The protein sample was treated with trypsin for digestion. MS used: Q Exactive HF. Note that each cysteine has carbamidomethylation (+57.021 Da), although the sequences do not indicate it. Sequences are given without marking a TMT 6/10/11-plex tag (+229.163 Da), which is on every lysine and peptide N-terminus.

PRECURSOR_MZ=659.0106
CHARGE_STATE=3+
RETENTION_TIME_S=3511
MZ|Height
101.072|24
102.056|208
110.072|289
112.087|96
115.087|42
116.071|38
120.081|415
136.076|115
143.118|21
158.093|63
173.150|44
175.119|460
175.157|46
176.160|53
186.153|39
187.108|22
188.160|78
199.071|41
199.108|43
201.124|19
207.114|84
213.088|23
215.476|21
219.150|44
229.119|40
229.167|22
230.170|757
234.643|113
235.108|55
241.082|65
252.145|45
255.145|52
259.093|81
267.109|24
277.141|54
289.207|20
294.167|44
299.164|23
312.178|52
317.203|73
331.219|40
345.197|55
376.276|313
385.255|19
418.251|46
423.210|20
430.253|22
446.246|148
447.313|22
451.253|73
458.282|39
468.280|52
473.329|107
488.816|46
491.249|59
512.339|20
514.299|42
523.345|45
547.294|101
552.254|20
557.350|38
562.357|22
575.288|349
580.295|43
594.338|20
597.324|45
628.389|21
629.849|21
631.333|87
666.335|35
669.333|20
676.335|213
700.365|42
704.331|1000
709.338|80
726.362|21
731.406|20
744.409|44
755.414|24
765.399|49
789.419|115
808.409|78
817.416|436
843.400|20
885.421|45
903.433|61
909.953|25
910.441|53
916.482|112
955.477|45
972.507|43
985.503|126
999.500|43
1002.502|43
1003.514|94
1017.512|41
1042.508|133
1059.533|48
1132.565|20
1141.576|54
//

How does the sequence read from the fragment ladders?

The precursor at m/z 659.0106 with charge 3+ has a neutral mass of 1974.010 Da.

The y series goes from the C-terminus, and its starting value is water plus a proton (19.018):
y1 175.119: +156.101 = R
y2 331.219: +156.100 = R
y3 468.280: +137.061 = H
y4 597.324: +129.044 = E
y5 726.362: +129.038 = E
y7 972.507: +246.145 = possibly F + V
y8 1059.533: +87.026 = S
Mass difference, last y ion to MH+: 915.48 = an unread stretch

b ions in order from the N-terminus, measured from a proton (1.007):
b1 317.203: +316.196 = S with the terminal +229.16
b2 446.246: +129.043 = E
b3 575.288: +129.042 = E
b4 704.331: +129.043 = E
b5 817.416: +113.085 = L/I
b6 916.482: +99.066 = V
b7 1003.514: +87.032 = S

Together the steps give SEEELVS{246.145}EEHRR, with each open stretch written as its mass. Leu and Ile weigh the same, so both are written L.

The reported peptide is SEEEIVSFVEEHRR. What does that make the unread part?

FV accounts for the 246.145 gap (calc. 246.137).
Total: 1974.001 Da calculated, 1974.010 Da from the precursor.

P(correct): 99%
Peak identities: 704.331: b4 | 230.170: cleaved tag | 175.119: y1 | 817.416: b5 | 120.081: imm(F) | 575.288: b3 | 110.072: imm(H) | 676.335: a4 | 102.056: imm(E) | 446.246: b2 | 1042.508: y8-NH3 | 985.503: b7-H2O | 789.419: a5 | 234.643: y3(2+) | 916.482: b6 | 547.294: a3 | 112.087: imm(R-NH3) | 1003.514: b7 | 207.114: internal-SF-CO | 259.093: internal-EE | 709.338: y5-NH3 | 808.409: y6-NH3 | 451.253: y3-NH3 | 317.203: b1 | 241.082: internal-EE-H2O | 158.093: y1-NH3 | 235.108: internal-SF | 1141.576: y9-NH3 | 468.280: y3 | 1059.533: y8 | 418.251: a2 | 597.324: y4 | 955.477: y7-NH3 | 294.167: internal-HR | 972.507: y7 | 580.295: y4-NH3 | 331.219: y2 | 229.119: internal-VE | 267.109: internal-EH | 299.164: y4(2+) | 187.108: internal-VS | 726.362: y5 | 423.210: internal-EHR | 552.254: internal-EEHR | 1132.565: b8-H2O | 289.207: a1 | 201.124: internal-VE-CO